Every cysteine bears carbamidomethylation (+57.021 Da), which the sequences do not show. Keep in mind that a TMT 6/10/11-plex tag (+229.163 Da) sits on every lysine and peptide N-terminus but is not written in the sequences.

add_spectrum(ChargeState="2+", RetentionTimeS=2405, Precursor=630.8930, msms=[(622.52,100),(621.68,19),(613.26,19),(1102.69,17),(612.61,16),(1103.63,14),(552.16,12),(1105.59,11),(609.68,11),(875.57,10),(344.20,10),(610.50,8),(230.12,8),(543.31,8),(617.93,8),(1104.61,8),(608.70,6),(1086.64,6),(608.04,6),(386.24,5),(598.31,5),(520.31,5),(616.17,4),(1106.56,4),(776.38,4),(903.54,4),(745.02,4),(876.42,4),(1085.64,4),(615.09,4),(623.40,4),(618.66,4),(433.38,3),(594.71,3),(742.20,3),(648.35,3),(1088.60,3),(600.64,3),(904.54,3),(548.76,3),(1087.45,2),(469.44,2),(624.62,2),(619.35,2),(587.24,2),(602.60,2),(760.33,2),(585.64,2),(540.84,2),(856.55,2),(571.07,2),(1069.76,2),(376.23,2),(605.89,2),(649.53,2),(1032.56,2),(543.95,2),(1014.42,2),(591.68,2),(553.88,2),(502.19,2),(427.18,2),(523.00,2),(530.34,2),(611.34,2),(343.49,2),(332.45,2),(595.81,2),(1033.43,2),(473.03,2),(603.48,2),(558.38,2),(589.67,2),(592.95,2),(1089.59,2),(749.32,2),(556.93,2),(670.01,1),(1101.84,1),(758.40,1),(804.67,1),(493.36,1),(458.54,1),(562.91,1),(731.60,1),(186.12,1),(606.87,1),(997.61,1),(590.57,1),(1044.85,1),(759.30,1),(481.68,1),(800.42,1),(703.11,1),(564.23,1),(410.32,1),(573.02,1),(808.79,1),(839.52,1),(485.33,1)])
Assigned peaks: 621.68 [precursor-H2O^2], 613.26 [b3], 875.57 [y7], 386.24 [b1], 520.31 [y3], 776.38 [y6], 876.42 [y7 M+1], 433.38 [y2], 648.35 [y5], 376.23 [y1]
Plausible peptides:
1. RVQGASGK: almost certain, 98%
Modifications: only the fixed ones
Calculated monoisotopic mass: 1259.7716 Da
Precursor mass error: -0.1 ppm
Bonds covered: 6 of 7
From protein: RNA-binding protein 25 (RBM25, P49756)
Position in protein: 118-125
Residues whose order the peaks leave open: G4-A5

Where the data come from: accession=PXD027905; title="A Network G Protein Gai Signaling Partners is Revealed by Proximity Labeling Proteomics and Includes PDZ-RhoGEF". Taxon: Homo sapiens. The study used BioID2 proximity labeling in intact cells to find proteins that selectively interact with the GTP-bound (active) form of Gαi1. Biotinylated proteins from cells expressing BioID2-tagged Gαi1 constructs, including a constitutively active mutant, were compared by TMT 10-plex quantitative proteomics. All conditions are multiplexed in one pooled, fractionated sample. Proteins were proteolysed with trypsin. Run on Orbitrap Fusion, fragmented with CID. The fragment scans are low resolution (about ±0.5 m/z).